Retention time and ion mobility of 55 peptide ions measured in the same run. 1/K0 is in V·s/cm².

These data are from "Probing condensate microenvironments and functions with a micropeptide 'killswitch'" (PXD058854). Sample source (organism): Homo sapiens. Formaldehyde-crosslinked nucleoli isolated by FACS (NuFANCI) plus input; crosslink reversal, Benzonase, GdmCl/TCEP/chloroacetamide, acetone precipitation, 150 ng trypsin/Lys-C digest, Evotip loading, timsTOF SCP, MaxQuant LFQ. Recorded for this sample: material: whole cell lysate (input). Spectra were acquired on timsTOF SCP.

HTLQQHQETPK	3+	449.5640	10.6	0.779
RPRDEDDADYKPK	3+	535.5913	10.8	0.790
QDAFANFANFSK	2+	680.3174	40.4	0.966
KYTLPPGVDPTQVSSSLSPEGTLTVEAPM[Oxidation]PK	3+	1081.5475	44.8	1.119
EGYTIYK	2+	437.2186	19.8	0.768
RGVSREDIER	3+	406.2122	11.8	0.717
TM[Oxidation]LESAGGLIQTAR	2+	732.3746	37.3	1.004
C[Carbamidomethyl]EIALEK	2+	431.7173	22.7	0.772
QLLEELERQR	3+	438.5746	29.9	0.750
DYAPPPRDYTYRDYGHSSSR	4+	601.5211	18.9	0.864
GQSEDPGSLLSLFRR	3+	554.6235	48.0	0.827
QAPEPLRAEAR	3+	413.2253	15.3	0.757
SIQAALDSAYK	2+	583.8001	29.4	0.873
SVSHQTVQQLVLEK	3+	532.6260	27.9	0.779
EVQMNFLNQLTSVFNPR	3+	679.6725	62.6	0.920
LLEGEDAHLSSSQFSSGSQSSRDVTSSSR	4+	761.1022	26.0	1.010
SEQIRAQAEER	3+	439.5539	11.5	0.760
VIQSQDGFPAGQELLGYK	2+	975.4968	42.1	1.151
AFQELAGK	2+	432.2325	17.0	0.757
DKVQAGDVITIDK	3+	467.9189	25.9	0.771
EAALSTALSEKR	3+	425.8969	21.0	0.766
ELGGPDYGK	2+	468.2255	15.1	0.794
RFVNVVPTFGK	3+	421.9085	34.8	0.801
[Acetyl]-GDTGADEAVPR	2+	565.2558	14.8	0.841
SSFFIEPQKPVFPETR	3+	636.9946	41.8	0.875
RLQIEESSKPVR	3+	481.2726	15.3	0.829
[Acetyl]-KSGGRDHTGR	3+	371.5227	11.5	0.662
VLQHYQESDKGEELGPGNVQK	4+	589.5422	18.7	0.863
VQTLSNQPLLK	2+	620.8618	29.0	0.944
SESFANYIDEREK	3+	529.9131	28.2	0.786
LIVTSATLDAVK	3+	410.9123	31.2	0.708
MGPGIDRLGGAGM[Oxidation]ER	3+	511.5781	27.0	0.766
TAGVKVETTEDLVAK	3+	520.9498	24.9	0.809
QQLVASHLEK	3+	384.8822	16.9	0.705
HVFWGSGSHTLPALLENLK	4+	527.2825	48.7	0.809
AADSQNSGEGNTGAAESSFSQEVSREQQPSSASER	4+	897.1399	24.8	1.024
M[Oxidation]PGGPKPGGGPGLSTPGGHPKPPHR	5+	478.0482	16.7	0.840
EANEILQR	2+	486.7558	17.9	0.813
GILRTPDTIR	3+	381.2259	24.9	0.734
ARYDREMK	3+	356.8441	10.7	0.670
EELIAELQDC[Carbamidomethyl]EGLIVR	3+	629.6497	50.7	0.867
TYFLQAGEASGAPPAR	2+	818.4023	30.9	1.047
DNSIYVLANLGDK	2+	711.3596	39.5	0.997
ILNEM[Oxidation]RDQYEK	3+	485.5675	13.8	0.743
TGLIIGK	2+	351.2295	24.4	0.702
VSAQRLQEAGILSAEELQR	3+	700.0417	37.1	0.981
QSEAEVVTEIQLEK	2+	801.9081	35.5	1.038
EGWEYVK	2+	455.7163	24.5	0.798
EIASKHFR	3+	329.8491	11.5	0.650
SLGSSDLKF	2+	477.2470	33.0	0.799
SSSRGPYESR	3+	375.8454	10.7	0.695
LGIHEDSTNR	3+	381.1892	12.9	0.694
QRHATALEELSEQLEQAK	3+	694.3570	39.7	0.949
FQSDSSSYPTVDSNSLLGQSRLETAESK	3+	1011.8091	37.1	1.045
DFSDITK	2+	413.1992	21.6	0.738